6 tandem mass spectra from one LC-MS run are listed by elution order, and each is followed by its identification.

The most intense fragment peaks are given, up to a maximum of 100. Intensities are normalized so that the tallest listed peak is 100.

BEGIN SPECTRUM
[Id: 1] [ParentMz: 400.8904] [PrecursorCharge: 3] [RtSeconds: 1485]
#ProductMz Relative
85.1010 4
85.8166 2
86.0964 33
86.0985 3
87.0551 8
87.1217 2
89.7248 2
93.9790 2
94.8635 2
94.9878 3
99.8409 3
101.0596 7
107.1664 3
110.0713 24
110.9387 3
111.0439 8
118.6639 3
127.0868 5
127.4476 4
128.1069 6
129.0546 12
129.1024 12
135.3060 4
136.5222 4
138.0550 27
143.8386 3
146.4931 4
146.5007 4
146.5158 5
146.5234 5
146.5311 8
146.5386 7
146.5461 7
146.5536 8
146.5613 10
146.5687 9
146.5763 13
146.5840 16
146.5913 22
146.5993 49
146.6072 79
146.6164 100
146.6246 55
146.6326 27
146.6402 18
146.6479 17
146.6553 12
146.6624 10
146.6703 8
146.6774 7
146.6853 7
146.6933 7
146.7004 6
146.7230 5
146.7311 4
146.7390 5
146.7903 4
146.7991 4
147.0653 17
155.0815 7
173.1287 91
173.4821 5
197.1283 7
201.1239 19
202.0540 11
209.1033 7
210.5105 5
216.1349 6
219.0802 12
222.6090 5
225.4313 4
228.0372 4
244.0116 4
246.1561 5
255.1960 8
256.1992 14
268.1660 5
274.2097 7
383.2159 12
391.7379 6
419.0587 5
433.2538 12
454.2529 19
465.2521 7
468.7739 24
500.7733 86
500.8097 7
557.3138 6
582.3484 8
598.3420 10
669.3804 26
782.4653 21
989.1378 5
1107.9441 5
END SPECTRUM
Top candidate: SLAM[Oxidation]LSKAHRA, probability 99%
Formula: C50H89N17O15S | Precursor mass error: +4.1 ppm | Cleavages seen: 9 of 10 | Precursor neutral mass: 1199.649 Da
Ions assigned: 246.1561 = y2; 383.2159 = y3; 454.2529 = y4; 582.3484 = y5; 669.3804 = y6; 782.4653 = y7; 391.7379 = y7++; 465.2521 = y8++; 500.7733 = y9++; 557.3138 = y10++; 201.1239 = b2; 433.2538 = y8-CH4SO++; 468.7739 = y9-CH4SO++; 173.1287 = a2; 86.0964 = immonium L/I; 110.0713 = immonium H

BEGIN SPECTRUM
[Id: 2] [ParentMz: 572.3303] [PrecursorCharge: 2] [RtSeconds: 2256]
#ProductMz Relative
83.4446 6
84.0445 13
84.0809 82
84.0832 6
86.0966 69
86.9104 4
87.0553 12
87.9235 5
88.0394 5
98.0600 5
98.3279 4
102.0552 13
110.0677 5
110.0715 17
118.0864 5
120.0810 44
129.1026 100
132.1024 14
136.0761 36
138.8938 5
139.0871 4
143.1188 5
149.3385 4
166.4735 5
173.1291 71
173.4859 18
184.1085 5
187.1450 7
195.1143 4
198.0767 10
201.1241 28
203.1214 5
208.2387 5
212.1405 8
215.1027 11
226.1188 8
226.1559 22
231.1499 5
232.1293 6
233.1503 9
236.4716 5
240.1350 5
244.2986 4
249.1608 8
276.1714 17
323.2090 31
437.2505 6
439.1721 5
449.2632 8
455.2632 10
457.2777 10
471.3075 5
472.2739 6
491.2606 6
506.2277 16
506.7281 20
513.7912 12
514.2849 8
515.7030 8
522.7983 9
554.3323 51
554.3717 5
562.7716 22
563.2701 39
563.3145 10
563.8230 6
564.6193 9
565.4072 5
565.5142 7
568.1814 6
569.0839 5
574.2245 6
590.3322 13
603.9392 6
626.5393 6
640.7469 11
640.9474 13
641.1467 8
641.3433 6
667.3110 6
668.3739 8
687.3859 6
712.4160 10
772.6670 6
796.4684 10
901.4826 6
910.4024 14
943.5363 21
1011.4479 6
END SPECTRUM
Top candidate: SLFKNPPKNV, probability 99%
Formula: C53H86N14O14 | Precursor mass error: +1.1 ppm | Cleavages seen: 7 of 9 | Precursor neutral mass: 1142.646 Da
Ions assigned: 118.0864 = y1; 232.1293 = y2; 457.2777 = y4; 554.3323 = y5; 668.3739 = y6; 796.4684 = y7; 943.5363 = y8; 472.2739 = y8++; 201.1241 = b2; 590.3322 = b5; 687.3859 = b6; 513.7912 = b9++; 215.1027 = y2-NH3; 173.1291 = a2; 563.8230 = precursor-NH3++; 323.2090 = internal-PPK; 437.2505 = internal-KNPP; 84.0809 = immonium K-NH3; 86.0966 = immonium L/I; 87.0553 = immonium N; 120.0810 = immonium F

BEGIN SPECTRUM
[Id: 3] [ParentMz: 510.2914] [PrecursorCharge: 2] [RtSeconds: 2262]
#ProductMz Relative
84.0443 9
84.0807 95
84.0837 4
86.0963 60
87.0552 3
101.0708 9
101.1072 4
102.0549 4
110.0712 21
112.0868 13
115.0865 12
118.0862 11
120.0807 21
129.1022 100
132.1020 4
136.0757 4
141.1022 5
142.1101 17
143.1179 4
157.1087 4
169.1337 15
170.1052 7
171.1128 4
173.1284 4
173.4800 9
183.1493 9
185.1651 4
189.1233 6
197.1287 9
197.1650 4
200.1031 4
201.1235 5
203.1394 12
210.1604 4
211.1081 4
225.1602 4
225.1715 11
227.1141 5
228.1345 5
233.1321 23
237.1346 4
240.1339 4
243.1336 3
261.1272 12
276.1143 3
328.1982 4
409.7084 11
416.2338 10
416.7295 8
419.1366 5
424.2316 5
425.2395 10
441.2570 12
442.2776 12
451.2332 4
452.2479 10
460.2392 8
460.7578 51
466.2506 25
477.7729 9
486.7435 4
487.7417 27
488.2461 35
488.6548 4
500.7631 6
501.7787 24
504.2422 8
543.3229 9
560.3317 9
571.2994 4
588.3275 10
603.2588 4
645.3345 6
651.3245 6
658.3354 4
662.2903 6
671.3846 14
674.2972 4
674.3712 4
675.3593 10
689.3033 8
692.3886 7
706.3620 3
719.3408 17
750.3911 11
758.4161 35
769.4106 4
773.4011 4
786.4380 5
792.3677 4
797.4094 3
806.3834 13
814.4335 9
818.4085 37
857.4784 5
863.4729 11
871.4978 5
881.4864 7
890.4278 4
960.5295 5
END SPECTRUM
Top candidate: RLGNFSRAV, probability 99%
Formula: C44H74N16O12 | Precursor mass error: +1.0 ppm | Cleavages seen: 7 of 8 | Precursor neutral mass: 1018.568 Da
Ions assigned: 118.0862 = y1; 189.1233 = y2; 750.3911 = y7; 863.4729 = y8; 441.2570 = b4; 588.3275 = b5; 675.3593 = b6; 416.2338 = b7++; 171.1128 = y2-H2O; 328.1982 = y3-NH3; 424.2316 = b4-NH3; 571.2994 = b5-NH3; 658.3354 = b6-NH3; 814.4335 = b7-NH3; 560.3317 = a5; 501.7787 = precursor-NH3++; 86.0963 = immonium L/I; 87.0552 = immonium N; 112.0868 = immonium R-NH3; 120.0807 = immonium F

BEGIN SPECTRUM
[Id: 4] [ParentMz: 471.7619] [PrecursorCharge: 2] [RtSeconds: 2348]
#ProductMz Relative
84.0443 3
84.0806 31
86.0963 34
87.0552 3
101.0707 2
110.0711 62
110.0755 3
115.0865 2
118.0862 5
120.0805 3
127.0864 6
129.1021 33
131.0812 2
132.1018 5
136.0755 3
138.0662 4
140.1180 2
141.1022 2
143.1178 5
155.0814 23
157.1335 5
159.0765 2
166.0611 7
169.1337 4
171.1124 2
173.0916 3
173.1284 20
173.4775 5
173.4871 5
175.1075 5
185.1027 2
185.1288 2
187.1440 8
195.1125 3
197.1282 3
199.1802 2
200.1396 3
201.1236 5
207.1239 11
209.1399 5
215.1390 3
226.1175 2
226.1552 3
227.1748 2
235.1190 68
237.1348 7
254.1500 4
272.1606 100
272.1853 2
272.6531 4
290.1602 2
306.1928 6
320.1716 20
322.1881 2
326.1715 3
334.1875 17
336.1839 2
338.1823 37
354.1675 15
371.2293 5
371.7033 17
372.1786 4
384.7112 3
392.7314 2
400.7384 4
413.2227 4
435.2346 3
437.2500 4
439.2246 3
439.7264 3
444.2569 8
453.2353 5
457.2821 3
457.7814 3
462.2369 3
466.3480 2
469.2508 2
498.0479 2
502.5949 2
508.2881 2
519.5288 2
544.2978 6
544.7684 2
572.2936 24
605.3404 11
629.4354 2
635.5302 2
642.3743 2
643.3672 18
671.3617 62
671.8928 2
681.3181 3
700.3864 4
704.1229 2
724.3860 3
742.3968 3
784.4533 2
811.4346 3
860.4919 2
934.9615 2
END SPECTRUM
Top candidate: SLHPHVPGV, probability 99%
Formula: C43H67N13O11 | Precursor mass error: +1.0 ppm | Cleavages seen: 7 of 8 | Precursor neutral mass: 941.509 Da
Ions assigned: 118.0862 = y1; 175.1075 = y2; 272.1606 = y3; 371.2293 = y4; 508.2881 = y5; 605.3404 = y6; 742.3968 = y7; 371.7033 = y7++; 201.1236 = b2; 338.1823 = b3; 435.2346 = b4; 572.2936 = b5; 671.3617 = b6; 336.1839 = b6++; 384.7112 = b7++; 413.2227 = b8++; 254.1500 = y3-H2O; 320.1716 = b3-H2O; 173.1284 = a2; 544.2978 = a5; 643.3672 = a6; 127.0864 = internal-PG-CO; 155.0814 = internal-PG; 169.1337 = internal-VP-CO; 197.1282 = internal-VP; 207.1239 = internal-HP-CO; 209.1399 = internal-HV-CO; 235.1190 = internal-HP; 237.1348 = internal-HV; 334.1875 = internal-PHV; 372.1786 = internal-HPH; 86.0963 = immonium L/I; 110.0711 = immonium H

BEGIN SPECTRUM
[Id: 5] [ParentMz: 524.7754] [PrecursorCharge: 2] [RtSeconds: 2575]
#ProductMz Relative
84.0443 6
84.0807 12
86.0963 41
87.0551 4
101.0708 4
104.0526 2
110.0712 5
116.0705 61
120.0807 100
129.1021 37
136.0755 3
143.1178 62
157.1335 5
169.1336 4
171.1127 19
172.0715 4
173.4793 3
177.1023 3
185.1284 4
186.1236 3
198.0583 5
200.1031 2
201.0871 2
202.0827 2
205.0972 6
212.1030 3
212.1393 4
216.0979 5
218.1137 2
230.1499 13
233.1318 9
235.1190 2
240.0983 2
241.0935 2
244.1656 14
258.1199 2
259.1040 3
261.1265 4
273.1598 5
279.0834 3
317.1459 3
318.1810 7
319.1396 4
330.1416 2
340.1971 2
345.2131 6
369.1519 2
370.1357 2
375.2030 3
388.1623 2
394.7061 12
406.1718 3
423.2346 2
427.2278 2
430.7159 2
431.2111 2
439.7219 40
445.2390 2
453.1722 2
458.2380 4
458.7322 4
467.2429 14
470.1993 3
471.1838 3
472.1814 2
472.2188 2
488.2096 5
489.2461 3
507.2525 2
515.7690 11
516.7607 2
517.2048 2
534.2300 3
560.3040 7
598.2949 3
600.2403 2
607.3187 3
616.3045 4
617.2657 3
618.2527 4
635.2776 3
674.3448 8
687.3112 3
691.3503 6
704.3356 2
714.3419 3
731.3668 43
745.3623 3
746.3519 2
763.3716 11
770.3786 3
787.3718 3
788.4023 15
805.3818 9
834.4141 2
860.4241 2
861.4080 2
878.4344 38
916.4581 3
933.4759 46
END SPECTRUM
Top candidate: GLFGNSQTKP, probability 99%
Formula: C46H73N13O15 | Precursor mass error: +1.3 ppm | Cleavages seen: 7 of 9 | Precursor neutral mass: 1047.536 Da
Ions assigned: 116.0705 = y1; 244.1656 = y2; 345.2131 = y3; 560.3040 = y5; 674.3448 = y6; 731.3668 = y7; 878.4344 = y8; 439.7219 = y8++; 171.1127 = b2; 318.1810 = b3; 375.2030 = b4; 489.2461 = b5; 704.3356 = b7; 805.3818 = b8; 933.4759 = b9; 467.2429 = b9++; 714.3419 = y7-NH3; 860.4241 = y8-H2O; 861.4080 = y8-NH3; 430.7159 = y8-H2O++; 431.2111 = y8-NH3++; 472.2188 = b5-NH3; 687.3112 = b7-NH3; 787.3718 = b8-H2O; 916.4581 = b9-NH3; 458.2380 = b9-H2O++; 458.7322 = b9-NH3++; 143.1178 = a2; 515.7690 = precursor-H2O++; 172.0715 = internal-GN; 177.1023 = internal-FG-CO; 202.0827 = internal-NS; 205.0972 = internal-FG; 212.1393 = internal-TK-H2O; 216.0979 = internal-SQ; 230.1499 = internal-TK; 241.0935 = internal-GNS-H2O; 259.1040 = internal-GNS; 317.1459 = internal-SQT; 319.1396 = internal-FGN; 330.1416 = internal-NSQ; 406.1718 = internal-FGNS; 445.2390 = internal-SQTK; 84.0443 = immonium Q-NH3; 84.0807 = immonium K-NH3; 86.0963 = immonium L/I; 87.0551 = immonium N; 101.0708 = immonium Q; 120.0807 = immonium F

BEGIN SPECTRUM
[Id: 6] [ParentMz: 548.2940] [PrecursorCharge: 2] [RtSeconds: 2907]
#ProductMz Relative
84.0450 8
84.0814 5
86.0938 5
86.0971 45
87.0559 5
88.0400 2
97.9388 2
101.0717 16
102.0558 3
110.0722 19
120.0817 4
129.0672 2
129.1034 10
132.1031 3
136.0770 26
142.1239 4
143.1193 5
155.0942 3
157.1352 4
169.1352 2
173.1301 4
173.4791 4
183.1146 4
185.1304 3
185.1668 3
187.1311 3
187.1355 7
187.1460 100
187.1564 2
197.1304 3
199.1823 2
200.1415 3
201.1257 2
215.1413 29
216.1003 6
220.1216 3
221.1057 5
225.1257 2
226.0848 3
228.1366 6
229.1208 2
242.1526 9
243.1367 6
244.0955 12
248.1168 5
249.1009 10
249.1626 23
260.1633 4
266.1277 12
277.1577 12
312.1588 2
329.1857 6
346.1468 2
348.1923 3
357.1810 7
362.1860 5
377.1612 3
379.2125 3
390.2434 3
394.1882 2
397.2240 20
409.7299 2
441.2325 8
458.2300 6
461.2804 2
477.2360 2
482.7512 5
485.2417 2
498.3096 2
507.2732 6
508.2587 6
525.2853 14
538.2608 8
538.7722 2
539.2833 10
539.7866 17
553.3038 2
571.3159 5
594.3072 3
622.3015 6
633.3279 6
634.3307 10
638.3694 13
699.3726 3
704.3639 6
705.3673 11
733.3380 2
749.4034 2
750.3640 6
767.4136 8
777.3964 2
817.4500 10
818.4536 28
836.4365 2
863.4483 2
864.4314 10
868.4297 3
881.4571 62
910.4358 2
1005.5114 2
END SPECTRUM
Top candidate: TLNEIQHQL, probability 99%
Formula: C47H78N14O16 | Precursor mass error: +1.3 ppm | Cleavages seen: 7 of 8 | Precursor neutral mass: 1094.573 Da
Ions assigned: 132.1031 = y1; 260.1633 = y2; 397.2240 = y3; 525.2853 = y4; 638.3694 = y5; 767.4136 = y6; 881.4571 = y7; 441.2325 = y7++; 215.1413 = b2; 329.1857 = b3; 458.2300 = b4; 571.3159 = b5; 699.3726 = b6; 836.4365 = b7; 482.7512 = b8++; 242.1526 = y2-H2O; 243.1367 = y2-NH3; 379.2125 = y3-H2O; 507.2732 = y4-H2O; 508.2587 = y4-NH3; 749.4034 = y6-H2O; 863.4483 = y7-H2O; 864.4314 = y7-NH3; 197.1304 = b2-H2O; 312.1588 = b3-NH3; 553.3038 = b5-H2O; 187.1460 = a2; 539.7866 = precursor-NH3++; 200.1415 = internal-LN-CO; 216.1003 = internal-NE-CO; 226.0848 = internal-NE-H2O; 228.1366 = internal-LN; 244.0955 = internal-NE; 266.1277 = internal-QH; 357.1810 = internal-LNE; 394.1882 = internal-QHQ; 485.2417 = internal-NEIQ; 84.0450 = immonium E-H2O; 86.0971 = immonium L/I; 87.0559 = immonium N; 101.0717 = immonium Q; 102.0558 = immonium E; 110.0722 = immonium H

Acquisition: Sample origin: Homo sapiens. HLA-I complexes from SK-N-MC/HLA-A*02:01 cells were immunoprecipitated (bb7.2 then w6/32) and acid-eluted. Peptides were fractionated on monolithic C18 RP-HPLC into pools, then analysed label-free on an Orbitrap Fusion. The sample: run type: fraction series; strain: SK-N-MC expressing HLA-A*02:01; material: cells; health: Ewing sarcoma; treatment: interferon gamma; dose: 100 IU/mL; time: 24 h; extract: HLA class I peptides (bb7.2 immunoprecipitation); fraction: 6. Note that the peptides were measured with no protease digestion. Fragmentation: HCD; instrument: Orbitrap Fusion.